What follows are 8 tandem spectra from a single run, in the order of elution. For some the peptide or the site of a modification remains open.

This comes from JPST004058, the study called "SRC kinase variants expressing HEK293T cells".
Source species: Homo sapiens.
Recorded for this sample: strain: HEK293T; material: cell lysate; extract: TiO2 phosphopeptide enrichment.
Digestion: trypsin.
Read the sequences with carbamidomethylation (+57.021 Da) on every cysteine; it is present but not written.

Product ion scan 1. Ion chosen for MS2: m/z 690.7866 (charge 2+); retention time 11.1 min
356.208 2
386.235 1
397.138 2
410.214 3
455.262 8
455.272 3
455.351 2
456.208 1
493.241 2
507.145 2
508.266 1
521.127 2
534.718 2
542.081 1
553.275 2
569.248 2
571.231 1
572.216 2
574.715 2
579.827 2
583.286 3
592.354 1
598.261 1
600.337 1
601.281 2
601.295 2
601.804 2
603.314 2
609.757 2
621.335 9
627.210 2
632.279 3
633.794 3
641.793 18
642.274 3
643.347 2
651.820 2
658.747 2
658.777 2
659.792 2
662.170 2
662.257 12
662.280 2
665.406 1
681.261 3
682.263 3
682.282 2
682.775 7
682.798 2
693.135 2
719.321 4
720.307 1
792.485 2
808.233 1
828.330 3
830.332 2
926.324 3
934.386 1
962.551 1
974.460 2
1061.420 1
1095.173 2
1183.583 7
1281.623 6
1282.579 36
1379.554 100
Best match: M(ox)RDAGDPS(ph)PPNK
Match confidence: about even, 60%
Peak annotations: 641.793 is precursor-H3PO4²⁺ | 662.257 is b6 | 621.335 is y6-H3PO4 | 455.262 is y4 | 719.321 is y6 | 682.263 is precursor-NH3²⁺ | 828.330 is b8-H3PO4 | 926.324 is b8 | 598.261 is b6-CH4SO

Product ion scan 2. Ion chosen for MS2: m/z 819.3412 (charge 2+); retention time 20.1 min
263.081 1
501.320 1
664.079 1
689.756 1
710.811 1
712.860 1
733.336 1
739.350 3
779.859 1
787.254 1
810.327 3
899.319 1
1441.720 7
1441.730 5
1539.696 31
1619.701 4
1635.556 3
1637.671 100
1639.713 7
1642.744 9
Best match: GTGGS(ph)ESSRAS(ph)GLVGR
Match confidence: less likely, 20%
Lower-ranked matches: GTGGSES(ph)SRAS(ph)GLVGR (less likely, 15%); GT(ph)GGSESSRAS(ph)GLVGR (less likely, 15%); GTGGSESS(ph)RAS(ph)GLVGR (less likely, 10%)
The peaks do not settle the modification site.
Peak annotations, taking the likeliest candidate: 1637.671 is precursor | 810.327 is precursor-H2O²⁺ | 739.350 is y7 | 501.320 is y5 | 899.319 is b9

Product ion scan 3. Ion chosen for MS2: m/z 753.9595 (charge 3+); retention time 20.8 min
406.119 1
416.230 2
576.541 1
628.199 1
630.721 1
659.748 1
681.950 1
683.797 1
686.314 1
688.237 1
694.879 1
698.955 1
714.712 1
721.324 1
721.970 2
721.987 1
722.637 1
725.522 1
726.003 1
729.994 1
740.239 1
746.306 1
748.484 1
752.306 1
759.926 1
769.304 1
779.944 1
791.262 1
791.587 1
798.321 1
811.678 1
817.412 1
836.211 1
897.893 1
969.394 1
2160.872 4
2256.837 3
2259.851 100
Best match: SHT(ph)PSFTSCSSSHS(ph)PPGPSR
Match confidence: less likely, 25%
Peak annotations: 2259.851 is precursor | 416.230 is y4 | 969.394 is y18-H3PO4²⁺ | 406.119 is b3 | 659.748 is y12-NH3²⁺

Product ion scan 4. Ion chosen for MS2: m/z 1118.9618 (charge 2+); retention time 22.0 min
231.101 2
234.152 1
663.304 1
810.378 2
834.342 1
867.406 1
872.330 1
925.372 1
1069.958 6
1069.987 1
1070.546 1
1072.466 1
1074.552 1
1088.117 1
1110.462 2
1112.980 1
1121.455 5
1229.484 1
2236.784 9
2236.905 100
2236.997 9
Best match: TESVTSGPMSPEGS(ph)PSKS(ph)PSK
Match confidence: less likely, 15%
Lower-ranked matches: TESVTSGPMS(ph)PEGSPSKS(ph)PSK (less likely, 10%); TES(ph)VTSGPMSPEGSPSKS(ph)PSK (less likely, 5%)
The peaks do not settle the modification site.
Peak annotations, taking the likeliest candidate: 2236.905 is precursor | 1069.958 is precursor-H3PO4²⁺ | 231.101 is b2 | 810.378 is y7 | 1110.462 is precursor-NH3²⁺

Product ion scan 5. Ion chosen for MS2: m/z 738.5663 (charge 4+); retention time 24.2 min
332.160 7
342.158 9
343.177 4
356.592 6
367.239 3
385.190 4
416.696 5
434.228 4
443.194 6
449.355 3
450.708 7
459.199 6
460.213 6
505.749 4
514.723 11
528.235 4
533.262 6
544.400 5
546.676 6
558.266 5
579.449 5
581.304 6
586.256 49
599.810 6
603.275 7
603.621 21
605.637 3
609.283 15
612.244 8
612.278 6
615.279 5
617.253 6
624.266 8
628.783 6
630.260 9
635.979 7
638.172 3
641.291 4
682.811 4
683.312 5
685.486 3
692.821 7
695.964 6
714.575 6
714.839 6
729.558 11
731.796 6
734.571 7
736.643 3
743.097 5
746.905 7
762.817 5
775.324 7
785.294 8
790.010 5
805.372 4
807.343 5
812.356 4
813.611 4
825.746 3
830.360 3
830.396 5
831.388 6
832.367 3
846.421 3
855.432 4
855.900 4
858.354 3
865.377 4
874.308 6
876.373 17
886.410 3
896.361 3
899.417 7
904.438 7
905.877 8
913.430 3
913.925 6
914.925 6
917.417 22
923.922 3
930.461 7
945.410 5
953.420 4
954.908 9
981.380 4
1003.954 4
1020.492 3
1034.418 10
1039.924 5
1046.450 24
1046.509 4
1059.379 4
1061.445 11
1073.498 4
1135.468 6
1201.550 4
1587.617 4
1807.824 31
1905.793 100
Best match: RGEGDAPFSEPGTTSTQRPS(ph)S(ph)PETATK
Match confidence: less likely, 25%
Lower-ranked matches: RGEGDAPFSEPGTTSTQRPSS(ph)PET(ph)ATK (less likely, 20%); RGEGDAPFSEPGTTSTQRPSS(ph)PETAT(ph)K (less likely, 20%); RGEGDAPFSEPGTTSTQRPSSPET(ph)AT(ph)K (less likely, 10%)
The peaks do not settle the modification site.
Peak annotations, taking the likeliest candidate: 1905.793 is y17 | 586.256 is b6 | 1807.824 is y17-H3PO4 | 1046.450 is b10 | 917.417 is b9 | 876.373 is y15²⁺ | 514.723 is b10-H2O²⁺ | 1061.445 is y19²⁺ | 342.158 is b7²⁺ | 692.821 is b14-H2O²⁺ | 332.160 is internal-PFS | 899.417 is b9-H2O | 775.324 is y13²⁺ | 731.796 is y12²⁺ | 617.253 is y10²⁺ | 615.279 is internal-PFSEPG | 558.266 is a6 | 683.312 is b7 | 953.420 is y17²⁺ | 855.900 is y16-H3PO4²⁺ | 1059.379 is y9-H2O | 812.356 is b8-H2O | 682.811 is y12-H3PO4²⁺ | 343.177 is b3 | 896.361 is y16-NH3²⁺

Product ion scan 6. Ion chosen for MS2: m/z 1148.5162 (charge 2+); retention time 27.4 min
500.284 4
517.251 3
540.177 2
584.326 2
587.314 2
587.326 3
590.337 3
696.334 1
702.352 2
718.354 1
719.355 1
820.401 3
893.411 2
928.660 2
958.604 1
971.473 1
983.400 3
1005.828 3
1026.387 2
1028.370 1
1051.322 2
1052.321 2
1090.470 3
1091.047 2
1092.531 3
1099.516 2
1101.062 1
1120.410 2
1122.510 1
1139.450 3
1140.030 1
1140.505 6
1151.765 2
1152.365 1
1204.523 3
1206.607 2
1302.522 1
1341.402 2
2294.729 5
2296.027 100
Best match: QQTQQVQS(ph)PVDSATMSPVER
Match confidence: more likely than not, 75%
Lower-ranked matches: QQTQQVQSPVDS(ph)ATMSPVER (less likely, 10%)
The peaks do not settle the modification site.
Source protein: Ras GTPase-activating protein nGAP (RASAL2, Q9UJF2); Organism: Homo sapiens
Peak annotations, taking the likeliest candidate: 2296.027 is precursor | 500.284 is y4 | 1204.523 is b10 | 1099.516 is precursor-H3PO4²⁺ | 587.314 is y5 | 696.334 is b6-NH3 | 1302.522 is b11-NH3 | 718.354 is y6 | 971.473 is y18-H3PO4²⁺

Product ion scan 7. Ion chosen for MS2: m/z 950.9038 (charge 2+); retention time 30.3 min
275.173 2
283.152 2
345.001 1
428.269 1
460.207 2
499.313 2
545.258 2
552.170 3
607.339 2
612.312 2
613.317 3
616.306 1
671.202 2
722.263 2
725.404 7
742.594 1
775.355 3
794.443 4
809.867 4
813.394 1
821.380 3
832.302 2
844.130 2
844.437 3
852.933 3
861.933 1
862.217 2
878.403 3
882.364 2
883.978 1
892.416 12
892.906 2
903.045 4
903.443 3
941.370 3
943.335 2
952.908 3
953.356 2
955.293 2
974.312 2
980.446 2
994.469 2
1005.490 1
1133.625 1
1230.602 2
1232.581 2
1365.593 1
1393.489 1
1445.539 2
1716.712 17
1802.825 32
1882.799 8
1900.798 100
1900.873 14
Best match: SPS(ph)FGDPQLS(ph)PEARPR
Match confidence: more likely than not, 75%
Lower-ranked matches: S(ph)PSFGDPQLS(ph)PEARPR (less likely, 20%)
The peaks do not settle the modification site.
Source protein: Isoform 2 of Supervillin (SVIL, O95425-2); Organism: Homo sapiens
Peak annotations, taking the likeliest candidate: 1900.798 is precursor | 1716.712 is y14 | 892.416 is y7 | 725.404 is y6 | 809.867 is y14-H3PO4²⁺ | 775.355 is y13²⁺ | 1230.602 is y10 | 671.202 is b6 | 499.313 is y4 | 1005.490 is y8 | 428.269 is y3

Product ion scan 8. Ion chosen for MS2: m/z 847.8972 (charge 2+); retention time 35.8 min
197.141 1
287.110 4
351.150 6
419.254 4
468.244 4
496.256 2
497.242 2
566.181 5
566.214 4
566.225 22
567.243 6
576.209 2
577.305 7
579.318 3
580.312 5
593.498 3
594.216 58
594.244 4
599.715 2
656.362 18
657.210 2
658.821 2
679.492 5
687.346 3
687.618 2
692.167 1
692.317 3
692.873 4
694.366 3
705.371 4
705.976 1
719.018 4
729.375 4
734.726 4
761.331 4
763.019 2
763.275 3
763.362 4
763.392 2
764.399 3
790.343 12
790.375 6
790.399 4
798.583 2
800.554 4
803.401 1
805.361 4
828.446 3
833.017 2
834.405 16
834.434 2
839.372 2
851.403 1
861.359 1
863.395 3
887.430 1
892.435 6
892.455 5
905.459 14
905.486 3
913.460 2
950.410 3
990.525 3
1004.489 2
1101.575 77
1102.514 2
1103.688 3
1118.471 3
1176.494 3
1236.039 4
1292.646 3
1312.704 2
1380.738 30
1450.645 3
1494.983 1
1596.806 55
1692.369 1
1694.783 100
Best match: SES(ph)PIPVAEQGTLMR
Match confidence: more likely than not, 70%
Lower-ranked matches: S(ph)ESPIPVAEQGTLMR (less likely, 25%)
The peaks do not settle the modification site.
Source protein: Zinc finger BED domain-containing protein 6 (ZBED6, P86452); Organism: Homo sapiens
Peak annotations, taking the likeliest candidate: 1694.783 is precursor | 1101.575 is y10 | 594.216 is b5 | 1380.738 is y13-H3PO4 | 566.225 is a5 | 656.362 is y12²⁺ | 834.405 is y7 | 905.459 is y8 | 790.343 is b7 | 577.305 is y5 | 892.435 is b9-H3PO4 | 705.371 is y6 | 1118.471 is b10 | 576.209 is b5-H2O | 763.392 is b8-H3PO4 | 839.372 is precursor-NH3²⁺ | 887.430 is y8-H2O | 861.359 is b8